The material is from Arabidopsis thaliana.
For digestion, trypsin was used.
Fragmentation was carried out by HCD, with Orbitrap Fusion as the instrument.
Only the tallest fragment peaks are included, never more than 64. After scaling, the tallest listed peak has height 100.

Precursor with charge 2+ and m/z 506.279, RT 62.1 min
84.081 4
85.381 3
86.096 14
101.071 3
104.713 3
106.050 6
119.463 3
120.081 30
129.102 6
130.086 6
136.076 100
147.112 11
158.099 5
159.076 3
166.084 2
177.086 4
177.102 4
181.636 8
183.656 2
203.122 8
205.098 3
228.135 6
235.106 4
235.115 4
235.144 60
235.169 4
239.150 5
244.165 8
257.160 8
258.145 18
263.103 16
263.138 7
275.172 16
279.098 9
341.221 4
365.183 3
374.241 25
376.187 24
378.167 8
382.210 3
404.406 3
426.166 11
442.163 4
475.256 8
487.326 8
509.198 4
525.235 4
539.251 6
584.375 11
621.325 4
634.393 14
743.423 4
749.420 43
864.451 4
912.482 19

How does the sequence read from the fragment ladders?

Precursor: m/z 506.279; charge: 2+; neutral mass: 1010.543 Da.

y ladder, read from the C-terminal end, beginning with water plus a proton (19.018):
y1 147.112: +128.094 = K
y2 275.172: +128.060 = Q
y3 374.241: +99.069 = V
y4 487.326: +113.085 = L/I
y5 634.393: +147.067 = F
y6 749.420: +115.027 = D
y7 912.482: +163.062 = Y
Subtract the last y ion from the whole peptide (MH+): 99.07 = V

For the b series, read from the N-terminus and start from a proton (1.007):
b2 263.138: +262.131 = a mass that would fit V + Y
b3 378.167: +115.029 = D
b4 525.235: +147.068 = F

The assignment is VYDFIVQK, and calculation gives its mass as 1010.544 Da. Caveat: nothing in these steps tells L from I.

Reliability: firm
Peak identities: 136.076 imm Y, 235.144 a2, 749.420 y6, 120.081 imm F, 374.241 y3, 376.187 int(DFI), 912.482 y7, 258.145 y2-NH3, 275.172 y2, 263.103 int(DF), 634.393 y5, 86.096 imm L/I, 426.166 int(YDF), 147.112 y1, 279.098 int(YD), 487.326 y4, 378.167 b3, 475.256 int(DFIV), 257.160 y2-H2O, 244.165 y4^2, 263.138 b2, 129.102 y1-H2O, 539.251 int(YDFI), 228.135 int(VQ), 130.086 y1-NH3, 84.081 imm K-NH3, 341.221 int(IVQ), 525.235 b4, 101.071 imm Q